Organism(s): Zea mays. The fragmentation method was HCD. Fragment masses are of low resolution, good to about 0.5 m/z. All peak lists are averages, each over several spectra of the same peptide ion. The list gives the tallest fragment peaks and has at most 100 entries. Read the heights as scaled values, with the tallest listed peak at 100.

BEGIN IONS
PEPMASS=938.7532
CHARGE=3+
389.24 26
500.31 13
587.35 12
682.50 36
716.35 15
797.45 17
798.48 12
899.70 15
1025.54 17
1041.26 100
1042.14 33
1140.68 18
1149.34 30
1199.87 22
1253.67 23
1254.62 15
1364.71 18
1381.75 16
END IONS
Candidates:
  GPDFTSEPSVESSIQNNVEDSSSHHK (90%)
Modifications: none
Elemental formula: C116H176N34O48
Bonds covered: 9 of 25
Stretches of unproven order: G1-F4, S6-E7, P8-V10, E11-I14, V18-E19, S21-K26
Identified fragments: 682.50 is y6; 797.45 is y7; 1025.54 is y9; 1253.67 is y11; 1381.75 is y12; 899.70 is y16(2+); 1041.26 is y19(2+); 1149.34 is y21(2+); 1199.87 is y22(2+); 1364.71 is y12-17; 500.31 is b5-18; 587.35 is b6-18; 716.35 is b7-18; 389.24 is a4; 1254.62 is y11 M+1